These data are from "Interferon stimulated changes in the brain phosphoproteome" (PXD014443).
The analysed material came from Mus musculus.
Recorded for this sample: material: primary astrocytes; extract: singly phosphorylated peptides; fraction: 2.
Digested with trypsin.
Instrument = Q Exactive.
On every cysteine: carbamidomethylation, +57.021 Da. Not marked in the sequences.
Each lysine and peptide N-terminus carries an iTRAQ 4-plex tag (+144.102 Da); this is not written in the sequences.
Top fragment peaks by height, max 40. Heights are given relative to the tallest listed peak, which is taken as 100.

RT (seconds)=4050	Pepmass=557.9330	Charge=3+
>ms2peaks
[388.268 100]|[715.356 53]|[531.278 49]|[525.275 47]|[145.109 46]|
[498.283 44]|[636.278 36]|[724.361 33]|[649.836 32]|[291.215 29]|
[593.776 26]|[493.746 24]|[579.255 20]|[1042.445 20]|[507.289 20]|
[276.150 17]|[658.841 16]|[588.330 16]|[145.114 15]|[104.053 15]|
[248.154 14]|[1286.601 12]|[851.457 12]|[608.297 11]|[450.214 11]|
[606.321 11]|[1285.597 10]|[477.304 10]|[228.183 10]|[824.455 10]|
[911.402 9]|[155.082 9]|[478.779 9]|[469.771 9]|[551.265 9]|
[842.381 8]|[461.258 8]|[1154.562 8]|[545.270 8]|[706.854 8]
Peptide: MSSEGPPRMS[Phospho]PK
Match confidence: 99%
Formula: C61[13C]6H115N18[15N]2O23PS2
Bond coverage: 7 of 11
Protein's organism: Mus musculus
Observed mass: 1670.777 Da
Matched peaks:
- 291.22: y1
- 388.27: y2
- 276.15: b1
- 450.21: b3
- 579.26: b4
- 636.28: b5
- 493.75: b8^2
- 588.33: y4-H3PO4
- 469.77: y7-H3PO4^2
- 498.28: y8-H3PO4^2
- 606.32: y10-H3PO4^2
- 649.84: y11-H3PO4^2
- 593.78: b10-H3PO4^2
- 248.15: a1
- 551.27: a4
- 525.28: prec-H3PO4^3
- 155.08: internal-GP
- 104.05: immonium M
- 145.11: cleaved tag